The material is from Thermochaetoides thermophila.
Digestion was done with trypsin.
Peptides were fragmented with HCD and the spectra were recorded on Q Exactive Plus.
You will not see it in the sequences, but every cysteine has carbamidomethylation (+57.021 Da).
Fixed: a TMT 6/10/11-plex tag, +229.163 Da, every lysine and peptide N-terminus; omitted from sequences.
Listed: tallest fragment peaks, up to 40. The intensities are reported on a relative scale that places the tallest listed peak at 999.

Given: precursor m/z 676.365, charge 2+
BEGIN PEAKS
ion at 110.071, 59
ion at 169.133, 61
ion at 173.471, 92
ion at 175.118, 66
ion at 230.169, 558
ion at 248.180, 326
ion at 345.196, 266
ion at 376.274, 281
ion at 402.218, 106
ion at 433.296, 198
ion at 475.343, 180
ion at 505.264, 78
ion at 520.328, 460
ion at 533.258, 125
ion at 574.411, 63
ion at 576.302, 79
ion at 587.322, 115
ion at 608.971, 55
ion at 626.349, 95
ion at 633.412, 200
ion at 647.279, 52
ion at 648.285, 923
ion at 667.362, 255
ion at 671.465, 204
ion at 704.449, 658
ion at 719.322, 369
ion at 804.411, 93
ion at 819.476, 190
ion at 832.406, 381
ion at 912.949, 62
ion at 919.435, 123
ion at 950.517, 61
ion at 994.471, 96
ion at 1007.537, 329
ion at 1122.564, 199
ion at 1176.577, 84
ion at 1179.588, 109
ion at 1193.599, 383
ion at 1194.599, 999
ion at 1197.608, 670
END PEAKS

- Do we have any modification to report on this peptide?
  The answer is no.

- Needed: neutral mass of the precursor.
  1350.715 Da = 2 × (m/z − 1.00728).

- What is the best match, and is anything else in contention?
  DGMDAISGK
Chance of being right: 99%

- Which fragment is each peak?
  648.285 b4, 704.449 y5, 230.169 tag ion, 520.328 y3, 832.406 b6, 719.322 b5, 1007.537 y8, 376.274 y1, 345.196 b1, 667.362 prec-H2O 2+, 633.412 y4, 433.296 y2, 819.476 y6, 533.258 b3, 919.435 b7, 402.218 b2, 804.411 a6, 505.264 a3, 950.517 y7

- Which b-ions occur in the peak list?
  b1, b2, b3, b4, b5, b6 and b7.